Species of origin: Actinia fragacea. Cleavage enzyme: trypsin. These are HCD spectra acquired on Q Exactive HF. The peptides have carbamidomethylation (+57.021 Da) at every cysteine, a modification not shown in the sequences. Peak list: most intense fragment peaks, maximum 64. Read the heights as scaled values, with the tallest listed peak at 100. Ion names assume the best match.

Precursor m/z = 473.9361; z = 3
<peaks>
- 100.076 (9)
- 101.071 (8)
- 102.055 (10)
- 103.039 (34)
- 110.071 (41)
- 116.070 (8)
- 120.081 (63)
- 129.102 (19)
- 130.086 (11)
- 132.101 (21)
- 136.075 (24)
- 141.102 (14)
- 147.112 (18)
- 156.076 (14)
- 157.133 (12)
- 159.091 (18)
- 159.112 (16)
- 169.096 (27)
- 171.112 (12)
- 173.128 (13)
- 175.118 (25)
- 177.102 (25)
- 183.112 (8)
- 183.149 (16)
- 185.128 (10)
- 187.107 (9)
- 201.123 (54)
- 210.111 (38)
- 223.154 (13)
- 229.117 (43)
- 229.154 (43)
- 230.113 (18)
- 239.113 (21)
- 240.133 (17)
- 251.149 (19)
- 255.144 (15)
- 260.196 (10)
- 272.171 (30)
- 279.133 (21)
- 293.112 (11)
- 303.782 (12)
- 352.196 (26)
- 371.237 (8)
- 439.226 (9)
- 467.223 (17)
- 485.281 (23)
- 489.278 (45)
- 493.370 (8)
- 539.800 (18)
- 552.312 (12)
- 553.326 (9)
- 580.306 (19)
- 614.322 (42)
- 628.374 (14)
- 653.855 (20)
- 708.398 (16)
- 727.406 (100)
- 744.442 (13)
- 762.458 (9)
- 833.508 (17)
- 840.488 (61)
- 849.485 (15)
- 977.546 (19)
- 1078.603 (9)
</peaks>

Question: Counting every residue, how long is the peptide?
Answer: Residues: 12.

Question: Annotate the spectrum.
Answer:
175.118 y1 +R
272.171 y2 +P
371.237 y3 +V
485.281 y4 +N
614.322 y5 +E
727.406 y6 +L
840.488 y7 +I
977.546 y8 +H
489.278 y8++
1078.603 y9 +T
539.800 y9++
653.855 y11++ +DI
229.117 b2 +LD
580.306 b5 +ITH
255.144 y2-NH3
201.123 a2
552.312 a5
223.154 int. HI-CO
239.113 int. TH
251.149 int. HI
352.196 int. ITH
467.223 int. DITH
102.055 Imm-E
110.071 Imm-H

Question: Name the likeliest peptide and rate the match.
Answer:
1. LDITHILENVPR [very strong]

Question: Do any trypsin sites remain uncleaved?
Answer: None present.

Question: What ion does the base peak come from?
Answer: The ion y6 accounts for m/z 727.406: the last 6 residues (LENVPR), charge 1+.